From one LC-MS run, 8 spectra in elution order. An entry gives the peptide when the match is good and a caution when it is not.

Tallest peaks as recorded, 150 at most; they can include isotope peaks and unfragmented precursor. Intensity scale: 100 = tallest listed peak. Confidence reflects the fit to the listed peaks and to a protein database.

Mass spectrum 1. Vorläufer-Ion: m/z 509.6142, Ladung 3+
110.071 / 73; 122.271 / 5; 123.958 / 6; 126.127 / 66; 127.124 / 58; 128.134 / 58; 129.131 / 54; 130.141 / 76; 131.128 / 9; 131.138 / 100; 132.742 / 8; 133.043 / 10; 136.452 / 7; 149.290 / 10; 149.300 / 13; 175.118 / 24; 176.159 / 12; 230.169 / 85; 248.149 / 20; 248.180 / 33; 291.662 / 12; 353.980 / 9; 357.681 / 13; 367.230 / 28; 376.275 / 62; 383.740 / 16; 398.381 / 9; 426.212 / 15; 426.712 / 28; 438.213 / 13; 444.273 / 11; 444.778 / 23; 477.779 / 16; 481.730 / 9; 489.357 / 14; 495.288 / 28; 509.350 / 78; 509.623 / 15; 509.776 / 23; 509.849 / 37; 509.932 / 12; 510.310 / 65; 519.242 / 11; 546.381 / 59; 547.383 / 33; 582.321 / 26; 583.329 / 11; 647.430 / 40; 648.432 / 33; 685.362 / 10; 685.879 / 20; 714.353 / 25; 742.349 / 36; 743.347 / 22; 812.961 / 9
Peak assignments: 110.071: immonium H, 126.127: reporter, 127.124: reporter, 128.134: reporter, 129.131: reporter, 130.141: reporter, 131.138: reporter, 133.043: immonium C(cam), 230.169: intact tag, 248.149: b2 2+, 291.662: b3 2+, 367.230: b1, 376.275: y1, 383.740: y5-H2O 2+, 481.730: b6-H2O 2+, 489.357: y2, 495.288: b2, 519.242: b7 2+, 546.381: y3, 547.383: y3 iso1, 582.321: b3, 583.329: b3 iso1, 647.430: y4, 648.432: y4 iso1, 714.353: a4, 742.349: b4, 743.347: b4 iso1
Interpretation: (+229.16)-HQSC(+57.02)HTGIK(+229.16) isolated at M+1
Posterior probability: 0.99
Molecular formula: C59[13C]8H110N18[15N]2O18S
Species: Mus musculus

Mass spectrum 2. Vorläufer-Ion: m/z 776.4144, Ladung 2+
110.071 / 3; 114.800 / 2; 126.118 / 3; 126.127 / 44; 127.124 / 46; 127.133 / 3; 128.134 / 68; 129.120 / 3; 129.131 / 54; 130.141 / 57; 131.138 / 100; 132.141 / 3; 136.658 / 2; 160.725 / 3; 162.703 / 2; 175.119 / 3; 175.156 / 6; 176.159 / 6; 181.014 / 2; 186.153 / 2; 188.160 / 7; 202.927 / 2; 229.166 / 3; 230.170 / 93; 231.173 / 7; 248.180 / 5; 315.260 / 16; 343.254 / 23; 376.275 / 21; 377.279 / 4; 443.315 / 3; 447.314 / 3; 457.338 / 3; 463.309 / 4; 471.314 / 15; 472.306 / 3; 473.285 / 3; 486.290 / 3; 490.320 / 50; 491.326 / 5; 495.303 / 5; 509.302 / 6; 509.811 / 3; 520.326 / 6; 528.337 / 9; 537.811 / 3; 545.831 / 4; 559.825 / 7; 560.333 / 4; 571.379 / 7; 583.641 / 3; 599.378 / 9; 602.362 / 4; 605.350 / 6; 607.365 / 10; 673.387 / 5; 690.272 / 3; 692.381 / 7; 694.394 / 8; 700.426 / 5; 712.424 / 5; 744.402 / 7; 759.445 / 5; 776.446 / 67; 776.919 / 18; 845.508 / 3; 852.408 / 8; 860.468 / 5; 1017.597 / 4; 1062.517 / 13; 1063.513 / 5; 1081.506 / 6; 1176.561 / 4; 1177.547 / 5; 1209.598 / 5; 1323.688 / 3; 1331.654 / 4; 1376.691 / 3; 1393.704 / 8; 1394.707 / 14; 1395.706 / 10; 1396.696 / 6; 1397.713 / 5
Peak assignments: 126.118: reporter, 126.127: reporter, 127.124: reporter, 127.133: reporter, 128.134: reporter, 129.131: reporter, 130.141: reporter, 131.138: reporter, 132.141: reporter iso1, 230.170: intact tag, 231.173: intact tag iso1, 315.260: a1, 343.254: b1, 376.275: y1, 377.279: y1 iso1, 443.315: a2, 471.314: b2, 473.285: y2-NH3, 490.320: y2, 491.326: y2 iso1, 528.337: b3, 571.379: a4, 599.378: b4, 605.350: y3, 692.381: y4, 700.426: b5, 852.408: y5, 860.468: b6, 1062.517: b8, 1063.513: b8 iso1, 1081.506: y8, 1176.561: b9, 1209.598: y9
Interpretation: (+229.16)-LQGATC(+57.02)SN(+0.98)NK(+229.16)
Posterior probability: 0.99
Molecular formula: C58[13C]8H112N16[15N]2O22S
Species: Mus musculus

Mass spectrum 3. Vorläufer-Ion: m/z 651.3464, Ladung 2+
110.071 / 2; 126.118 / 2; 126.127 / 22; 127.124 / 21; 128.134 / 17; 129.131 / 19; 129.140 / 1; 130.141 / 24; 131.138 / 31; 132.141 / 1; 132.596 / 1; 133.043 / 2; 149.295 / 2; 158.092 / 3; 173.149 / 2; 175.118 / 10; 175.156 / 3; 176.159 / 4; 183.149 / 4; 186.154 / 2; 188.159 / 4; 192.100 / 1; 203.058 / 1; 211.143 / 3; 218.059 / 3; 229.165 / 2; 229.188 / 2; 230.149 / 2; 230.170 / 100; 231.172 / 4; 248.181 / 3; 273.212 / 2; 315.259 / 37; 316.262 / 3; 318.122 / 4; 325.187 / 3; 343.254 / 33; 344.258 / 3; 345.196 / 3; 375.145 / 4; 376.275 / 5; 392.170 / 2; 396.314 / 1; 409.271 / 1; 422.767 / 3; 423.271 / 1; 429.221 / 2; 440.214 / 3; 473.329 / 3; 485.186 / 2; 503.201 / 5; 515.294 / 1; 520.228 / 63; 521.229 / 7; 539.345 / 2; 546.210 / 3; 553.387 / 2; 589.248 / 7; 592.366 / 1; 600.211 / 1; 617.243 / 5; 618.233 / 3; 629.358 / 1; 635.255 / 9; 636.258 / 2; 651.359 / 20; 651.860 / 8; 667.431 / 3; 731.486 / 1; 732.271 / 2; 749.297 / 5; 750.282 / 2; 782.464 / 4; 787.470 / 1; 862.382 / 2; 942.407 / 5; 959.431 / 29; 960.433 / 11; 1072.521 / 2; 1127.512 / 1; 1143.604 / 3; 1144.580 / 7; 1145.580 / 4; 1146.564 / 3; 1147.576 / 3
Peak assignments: 126.118: reporter, 126.127: reporter, 127.124: reporter, 128.134: reporter, 129.131: reporter, 129.140: reporter, 130.141: reporter, 131.138: reporter, 132.141: reporter iso1, 133.043: immonium C(cam), 158.092: y1-NH3, 175.118: y1, 183.149: int(PL-CO), 211.143: int(PL), 218.059: int(GC(+57.02)), 230.170: intact tag, 231.172: intact tag iso1, 315.259: a1, 316.262: a1 iso1, 318.122: y2-NH3, 325.187: int(PLN), 343.254: b1, 344.258: b1 iso1, 375.145: y3-NH3, 392.170: y3, 440.214: int(PLNN(+0.98)), 503.201: y5-NH3, 520.228: y5, 521.229: y5 iso1, 553.387: b3, 618.233: y6-NH3, 635.255: y6, 636.258: y6 iso1, 667.431: b4, 732.271: y7-NH3, 749.297: y7, 782.464: b5, 862.382: y8, 942.407: y9-NH3, 959.431: y9, 960.433: y9 iso1
Interpretation: (+229.16)-IPLNN(+0.98)GAGC(+57.02)R
Posterior probability: 0.99
Molecular formula: C51[13C]4H93N16[15N]O17S

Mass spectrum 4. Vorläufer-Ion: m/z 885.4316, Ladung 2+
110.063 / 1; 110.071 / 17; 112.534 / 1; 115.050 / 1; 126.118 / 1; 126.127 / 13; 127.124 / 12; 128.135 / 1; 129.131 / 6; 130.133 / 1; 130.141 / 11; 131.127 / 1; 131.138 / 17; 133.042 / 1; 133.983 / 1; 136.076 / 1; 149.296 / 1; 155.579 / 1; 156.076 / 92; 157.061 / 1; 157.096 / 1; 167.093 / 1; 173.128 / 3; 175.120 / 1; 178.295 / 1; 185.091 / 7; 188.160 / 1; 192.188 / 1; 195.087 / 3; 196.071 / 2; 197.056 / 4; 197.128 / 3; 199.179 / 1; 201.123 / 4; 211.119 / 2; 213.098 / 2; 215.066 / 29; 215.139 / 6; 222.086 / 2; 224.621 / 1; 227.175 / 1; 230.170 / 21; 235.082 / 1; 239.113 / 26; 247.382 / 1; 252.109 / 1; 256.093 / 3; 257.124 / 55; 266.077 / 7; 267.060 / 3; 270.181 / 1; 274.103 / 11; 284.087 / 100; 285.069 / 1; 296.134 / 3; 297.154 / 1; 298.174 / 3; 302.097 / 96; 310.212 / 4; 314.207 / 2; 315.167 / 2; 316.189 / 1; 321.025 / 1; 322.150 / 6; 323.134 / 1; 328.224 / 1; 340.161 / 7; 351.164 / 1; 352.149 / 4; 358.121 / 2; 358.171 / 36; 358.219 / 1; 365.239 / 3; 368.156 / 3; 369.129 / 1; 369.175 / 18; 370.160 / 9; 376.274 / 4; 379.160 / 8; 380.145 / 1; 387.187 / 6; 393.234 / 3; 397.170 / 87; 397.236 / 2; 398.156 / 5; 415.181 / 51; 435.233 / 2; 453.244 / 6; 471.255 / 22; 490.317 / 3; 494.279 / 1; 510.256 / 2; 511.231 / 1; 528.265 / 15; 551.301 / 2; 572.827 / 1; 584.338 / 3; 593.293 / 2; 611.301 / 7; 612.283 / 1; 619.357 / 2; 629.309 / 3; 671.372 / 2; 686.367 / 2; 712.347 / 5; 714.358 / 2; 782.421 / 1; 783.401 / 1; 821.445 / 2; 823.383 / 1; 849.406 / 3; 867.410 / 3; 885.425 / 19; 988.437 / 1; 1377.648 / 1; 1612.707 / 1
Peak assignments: 126.118: reporter, 126.127: reporter, 127.124: reporter, 128.135: reporter, 129.131: reporter, 130.133: reporter, 130.141: reporter, 131.138: reporter, 133.042: immonium C(cam), 136.076: immonium Y, 230.170: intact tag, 365.239: a1, 376.274: y1, 393.234: b1, 490.317: y2, 494.279: b2, 551.301: b3, 619.357: y3, 686.367: a4, 714.358: b4, 782.421: y4, 885.425: p 2+, 988.437: b6
Interpretation: (+229.16)-YTGYC(+57.02)NYENK(+229.16)
Posterior probability: 0.90
Molecular formula: C73[13C]8H118N16[15N]2O24S
Species: Mus musculus
Peptide ends: one end was not made by the enzyme

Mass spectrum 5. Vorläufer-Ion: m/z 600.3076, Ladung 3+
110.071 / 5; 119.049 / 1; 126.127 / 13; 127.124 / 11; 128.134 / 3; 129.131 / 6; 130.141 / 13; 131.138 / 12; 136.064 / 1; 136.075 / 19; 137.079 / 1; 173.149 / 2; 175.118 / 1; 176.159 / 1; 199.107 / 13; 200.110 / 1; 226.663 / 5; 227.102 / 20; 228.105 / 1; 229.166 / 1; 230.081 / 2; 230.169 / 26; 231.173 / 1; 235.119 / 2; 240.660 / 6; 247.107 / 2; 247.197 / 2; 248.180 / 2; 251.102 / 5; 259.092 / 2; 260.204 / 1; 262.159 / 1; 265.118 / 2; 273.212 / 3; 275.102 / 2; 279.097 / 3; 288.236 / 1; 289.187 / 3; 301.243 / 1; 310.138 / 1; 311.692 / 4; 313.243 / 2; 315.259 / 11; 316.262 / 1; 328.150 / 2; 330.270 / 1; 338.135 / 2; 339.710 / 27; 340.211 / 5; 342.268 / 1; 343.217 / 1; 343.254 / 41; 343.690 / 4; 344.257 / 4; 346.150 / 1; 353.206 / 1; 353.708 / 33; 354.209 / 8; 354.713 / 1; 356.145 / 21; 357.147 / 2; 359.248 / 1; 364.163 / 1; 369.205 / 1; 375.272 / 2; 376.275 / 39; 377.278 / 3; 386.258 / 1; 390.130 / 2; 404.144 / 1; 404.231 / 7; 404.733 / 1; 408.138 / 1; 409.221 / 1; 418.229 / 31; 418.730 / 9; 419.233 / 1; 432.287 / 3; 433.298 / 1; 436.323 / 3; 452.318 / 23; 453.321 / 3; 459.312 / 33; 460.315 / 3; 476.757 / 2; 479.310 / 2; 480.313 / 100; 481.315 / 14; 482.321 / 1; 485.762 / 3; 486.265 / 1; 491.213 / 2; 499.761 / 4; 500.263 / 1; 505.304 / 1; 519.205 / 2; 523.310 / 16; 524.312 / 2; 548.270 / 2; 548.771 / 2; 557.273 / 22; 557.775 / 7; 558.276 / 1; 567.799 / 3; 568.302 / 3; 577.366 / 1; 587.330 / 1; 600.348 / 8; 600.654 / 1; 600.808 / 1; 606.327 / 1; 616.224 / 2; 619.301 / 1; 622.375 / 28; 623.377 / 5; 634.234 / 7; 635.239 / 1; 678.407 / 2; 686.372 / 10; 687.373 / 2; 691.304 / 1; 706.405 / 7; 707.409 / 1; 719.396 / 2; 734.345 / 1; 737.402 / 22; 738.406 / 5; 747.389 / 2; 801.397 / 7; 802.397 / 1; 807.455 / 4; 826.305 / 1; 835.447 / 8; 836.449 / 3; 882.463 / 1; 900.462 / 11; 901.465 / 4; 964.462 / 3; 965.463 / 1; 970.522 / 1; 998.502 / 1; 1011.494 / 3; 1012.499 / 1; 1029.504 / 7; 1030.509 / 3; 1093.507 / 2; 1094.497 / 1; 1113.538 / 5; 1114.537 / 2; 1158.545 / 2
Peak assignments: 110.071: immonium H, 126.127: reporter, 127.124: reporter, 128.134: reporter, 129.131: reporter, 130.141: reporter, 131.138: reporter, 136.075: immonium Y, 137.079: immonium Y iso1, 199.107: int(PE-CO), 200.110: int(PE-CO) iso1, 227.102: int(PE), 228.105: int(PE) iso1, 230.169: intact tag, 231.173: intact tag iso1, 235.119: int(HP), 240.660: b2 2+, 251.102: int(YD-CO), 259.092: int(EE), 262.159: y2 2+, 279.097: int(YD), 289.187: b3 2+, 311.692: y3-CH4SO 2+, 315.259: a1, 316.262: a1 iso1, 338.135: int(PEE-H2O), 343.254: b1, 343.690: y3 2+, 344.257: b1 iso1, 346.150: int(HPE-H2O), 353.708: b4 2+, 354.209: b4 2+ iso1, 354.713: b4 2+ iso2, 356.145: int(PEE), 357.147: int(PEE) iso1, 359.248: y1-NH3, 364.163: int(HPE), 376.275: y1, 377.278: y1 iso1, 390.130: int(EYD-H2O), 408.138: int(EYD), 409.221: b5-H2O 2+, 418.229: b5 2+, 418.730: b5 2+ iso1, 419.233: b5 2+ iso2, 452.318: a2, 453.321: a2 iso1, 459.312: y2-CH4SO, 460.315: y2-CH4SO iso1, 480.313: b2, 481.315: b2 iso1, 482.321: b2 iso2, 499.761: b6 2+, 500.263: b6 2+ iso1, 505.304: y2-H2O, 519.205: int(PEEY), 523.310: y2, 524.312: y2 iso1, 548.270: b7-H2O 2+, 548.771: b7-H2O 2+ iso1, 557.273: b7 2+, 557.775: b7 2+ iso1, 558.276: b7 2+ iso2, 577.366: b3, 622.375: y3-CH4SO, 623.377: y3-CH4SO iso1, 634.234: int(PEEYD), 635.239: int(PEEYD) iso1, 686.372: y3, 687.373: y3 iso1, 706.405: b4, 707.409: b4 iso1, 737.402: y4-CH4SO, 738.406: y4-CH4SO iso1, 801.397: y4, 802.397: y4 iso1, 807.455: a5, 835.447: b5, 836.449: b5 iso1, 900.462: y5-CH4SO, 901.465: y5-CH4SO iso1, 964.462: y5, 965.463: y5 iso1, 1029.504: y6-CH4SO, 1030.509: y6-CH4SO iso1, 1093.507: y6, 1113.538: b7, 1114.537: b7 iso1, 1158.545: y7-CH4SO
Interpretation: (+229.16)-LHPEEYDYM(+15.99)K(+229.16)
Posterior probability: 0.99
Molecular formula: C76[13C]8H125N15[15N]2O24S
Peptide ends: one end was not made by the enzyme

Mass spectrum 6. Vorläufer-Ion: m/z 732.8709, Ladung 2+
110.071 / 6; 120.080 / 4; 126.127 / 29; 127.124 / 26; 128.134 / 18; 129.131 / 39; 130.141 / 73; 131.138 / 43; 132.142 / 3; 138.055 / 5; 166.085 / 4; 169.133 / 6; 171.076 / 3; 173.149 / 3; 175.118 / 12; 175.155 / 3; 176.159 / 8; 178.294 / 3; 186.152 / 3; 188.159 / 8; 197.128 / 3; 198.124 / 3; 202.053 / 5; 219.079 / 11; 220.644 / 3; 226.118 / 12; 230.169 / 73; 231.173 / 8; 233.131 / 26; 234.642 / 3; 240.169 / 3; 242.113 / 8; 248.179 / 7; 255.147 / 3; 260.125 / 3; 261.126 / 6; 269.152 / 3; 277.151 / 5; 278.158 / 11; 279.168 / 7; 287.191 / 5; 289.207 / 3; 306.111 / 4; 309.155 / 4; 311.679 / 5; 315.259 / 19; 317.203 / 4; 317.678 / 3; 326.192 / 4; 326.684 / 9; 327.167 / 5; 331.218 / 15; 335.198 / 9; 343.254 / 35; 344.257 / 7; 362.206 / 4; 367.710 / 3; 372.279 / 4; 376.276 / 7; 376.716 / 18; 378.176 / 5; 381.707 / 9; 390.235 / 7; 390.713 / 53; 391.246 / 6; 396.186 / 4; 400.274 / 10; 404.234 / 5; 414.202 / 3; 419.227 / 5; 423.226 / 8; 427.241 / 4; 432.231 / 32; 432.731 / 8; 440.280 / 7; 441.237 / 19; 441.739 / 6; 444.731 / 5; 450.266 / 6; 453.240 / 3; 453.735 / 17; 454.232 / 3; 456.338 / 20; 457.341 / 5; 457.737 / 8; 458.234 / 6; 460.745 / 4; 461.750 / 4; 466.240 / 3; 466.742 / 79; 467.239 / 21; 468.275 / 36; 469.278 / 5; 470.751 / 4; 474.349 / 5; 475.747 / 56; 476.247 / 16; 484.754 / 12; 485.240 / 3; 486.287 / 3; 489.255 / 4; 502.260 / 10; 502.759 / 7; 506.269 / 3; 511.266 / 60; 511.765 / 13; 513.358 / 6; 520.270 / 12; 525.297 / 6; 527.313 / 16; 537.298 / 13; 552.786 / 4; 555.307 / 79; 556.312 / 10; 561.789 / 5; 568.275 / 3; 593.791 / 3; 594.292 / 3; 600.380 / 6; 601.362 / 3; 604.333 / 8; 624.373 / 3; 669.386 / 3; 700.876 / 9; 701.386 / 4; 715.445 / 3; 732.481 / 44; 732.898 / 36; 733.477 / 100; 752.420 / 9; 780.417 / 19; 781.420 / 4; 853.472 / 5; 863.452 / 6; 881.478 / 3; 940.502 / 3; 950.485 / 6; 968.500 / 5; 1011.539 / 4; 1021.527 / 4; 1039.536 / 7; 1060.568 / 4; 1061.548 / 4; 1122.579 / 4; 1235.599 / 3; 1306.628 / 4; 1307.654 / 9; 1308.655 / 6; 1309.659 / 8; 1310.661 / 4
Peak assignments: 110.071: immonium H, 120.080: immonium F, 126.127: reporter, 127.124: reporter, 128.134: reporter, 129.131: reporter, 130.141: reporter, 131.138: reporter, 132.142: reporter iso1, 166.085: y1, 198.124: int(PQ-CO), 219.079: int(AM(+15.99)), 226.118: int(PQ), 230.169: intact tag, 231.173: intact tag iso1, 233.131: int(M(+15.99)L-CO), 242.113: int(TSA-H2O), 260.125: int(TSA), 261.126: int(M(+15.99)L), 279.168: y2, 306.111: int(SAM(+15.99)), 309.155: int(PQT-H2O), 327.167: int(PQT), 331.218: b1, 362.206: y3-CH4SO, 381.707: b5-H2O 2+, 390.713: b5 2+, 432.231: b6-H2O 2+, 432.731: b6-H2O 2+ iso1, 440.280: a2, 441.237: b6 2+, 441.739: b6 2+ iso1, 450.266: b2-H2O, 468.275: b2, 469.278: b2 iso1, 475.747: b7-H2O 2+, 476.247: b7-H2O 2+ iso1, 484.754: b7 2+, 511.266: b8-H2O 2+, 511.765: b8-H2O 2+ iso1, 520.270: b8 2+, 527.313: a3, 537.298: b3-H2O, 555.307: b3, 556.312: b3 iso1, 593.791: b9 2+, 594.292: b9 2+ iso1, 700.876: p-CH4SO 2+, 752.420: a5, 780.417: b5, 781.420: b5 iso1, 863.452: b6-H2O, 940.502: a7, 950.485: b7-H2O, 968.500: b7, 1011.539: a8, 1021.527: b8-H2O, 1039.536: b8, 1122.579: b9-CH4SO
Interpretation: (+229.16)-THSPQTSAM(+15.99)LF
Posterior probability: 0.99
Molecular formula: C61[13C]4H102N15[15N]O20S
Species: Mus musculus
Peptide ends: one end was not made by the enzyme

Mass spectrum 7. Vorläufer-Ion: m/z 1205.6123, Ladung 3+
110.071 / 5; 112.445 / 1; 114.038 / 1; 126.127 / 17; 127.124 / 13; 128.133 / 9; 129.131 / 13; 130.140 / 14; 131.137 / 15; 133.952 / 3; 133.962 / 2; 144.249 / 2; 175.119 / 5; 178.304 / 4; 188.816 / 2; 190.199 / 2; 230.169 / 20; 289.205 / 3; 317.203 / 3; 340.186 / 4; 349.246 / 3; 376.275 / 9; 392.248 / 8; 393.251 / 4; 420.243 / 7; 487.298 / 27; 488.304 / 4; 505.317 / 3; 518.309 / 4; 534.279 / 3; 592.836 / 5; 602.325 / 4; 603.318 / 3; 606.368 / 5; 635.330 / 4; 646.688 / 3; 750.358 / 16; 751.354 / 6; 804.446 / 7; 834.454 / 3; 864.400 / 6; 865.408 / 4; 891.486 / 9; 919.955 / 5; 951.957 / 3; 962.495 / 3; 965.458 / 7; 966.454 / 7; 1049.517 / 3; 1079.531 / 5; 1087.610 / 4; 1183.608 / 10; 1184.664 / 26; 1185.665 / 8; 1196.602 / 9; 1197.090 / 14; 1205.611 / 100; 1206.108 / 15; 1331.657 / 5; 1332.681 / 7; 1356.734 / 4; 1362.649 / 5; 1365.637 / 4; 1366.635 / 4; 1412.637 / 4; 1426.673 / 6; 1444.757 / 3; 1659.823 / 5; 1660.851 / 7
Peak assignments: 110.071: immonium H, 126.127: reporter, 127.124: reporter, 128.133: reporter, 129.131: reporter, 130.140: reporter, 131.137: reporter, 230.169: intact tag, 289.205: a1, 317.203: b1, 340.186: int(EPL), 376.275: y1, 487.298: y2-H2O, 488.304: y2-H2O iso1, 505.317: y2, 592.836: y9 2+, 606.368: y3, 804.446: b5, 891.486: b6, 951.957: b15 2+, 962.495: b7, 1087.610: y8, 1184.664: y9, 1185.665: y9 iso1, 1196.602: b9, 1205.611: p 3+, 1356.734: y11, 1362.649: b24 2+, 1426.673: b11
Interpretation: (+229.16)-SPSW(+3.99)ISASM(+15.99)TEPLEHAEGVATPPVGEVTEK(+229.16)
Posterior probability: 0.35

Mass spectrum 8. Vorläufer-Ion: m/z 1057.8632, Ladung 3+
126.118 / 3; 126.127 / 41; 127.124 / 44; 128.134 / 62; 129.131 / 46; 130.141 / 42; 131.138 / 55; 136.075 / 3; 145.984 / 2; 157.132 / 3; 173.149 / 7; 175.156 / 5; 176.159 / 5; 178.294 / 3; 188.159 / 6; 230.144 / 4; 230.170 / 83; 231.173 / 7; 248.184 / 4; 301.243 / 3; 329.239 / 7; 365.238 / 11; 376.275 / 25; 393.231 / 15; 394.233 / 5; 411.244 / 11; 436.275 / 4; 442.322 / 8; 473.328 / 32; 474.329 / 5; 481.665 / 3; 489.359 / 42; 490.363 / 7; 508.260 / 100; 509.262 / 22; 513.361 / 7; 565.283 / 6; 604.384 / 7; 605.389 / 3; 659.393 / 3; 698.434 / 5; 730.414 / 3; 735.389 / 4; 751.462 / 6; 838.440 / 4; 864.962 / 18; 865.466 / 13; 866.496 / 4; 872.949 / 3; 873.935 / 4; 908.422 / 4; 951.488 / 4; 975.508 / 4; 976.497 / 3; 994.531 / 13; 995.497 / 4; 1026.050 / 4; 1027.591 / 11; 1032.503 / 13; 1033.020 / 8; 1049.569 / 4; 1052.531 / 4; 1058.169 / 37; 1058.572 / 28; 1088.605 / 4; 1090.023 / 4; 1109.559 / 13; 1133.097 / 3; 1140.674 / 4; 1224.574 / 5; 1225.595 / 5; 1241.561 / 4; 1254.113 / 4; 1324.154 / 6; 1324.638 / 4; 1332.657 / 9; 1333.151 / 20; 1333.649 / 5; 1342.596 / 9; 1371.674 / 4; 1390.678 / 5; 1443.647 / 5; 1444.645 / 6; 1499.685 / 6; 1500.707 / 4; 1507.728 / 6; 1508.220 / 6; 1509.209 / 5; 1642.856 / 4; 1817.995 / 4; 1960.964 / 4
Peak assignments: 126.118: reporter, 126.127: reporter, 127.124: reporter, 128.134: reporter, 129.131: reporter, 130.141: reporter, 131.138: reporter, 136.075: immonium Y, 230.170: intact tag, 231.173: intact tag iso1, 365.238: a1, 376.275: y1, 393.231: b1, 394.233: b1 iso1, 489.359: y2, 490.363: y2 iso1, 508.260: b2, 509.262: b2 iso1, 565.283: b3, 604.384: y3, 605.389: y3 iso1, 735.389: int(DK(+229.16)FD), 751.462: y4, 864.962: y10 2+, 865.466: y10 2+ iso1, 908.422: b7, 994.531: y6, 1032.503: y13 2+, 1109.559: y7, 1224.574: y8, 1324.154: y20-NH3 2+, 1332.657: y20 2+, 1333.151: y20 2+ iso1, 1333.649: y20 2+ iso2, 1371.674: y9, 1443.647: b12, 1444.645: b12 iso1
Interpretation: (+229.16)-YN(+0.98)GTGGQSIYGDK(+229.16)FDDENFDLK(+229.16)
Posterior probability: 0.99
Molecular formula: C133[13C]12H214N29[15N]3O47
Species: Mus musculus

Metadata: Species in the dataset: Homo sapiens and Mus musculus. Recorded for this sample: method: TMT isobaric labelling, high pH reversed-phase fractionation, nanoLC-MS/MS DDA; fraction: fraction 11. Digestion protease: trypsin. Ions fragmented via HCD.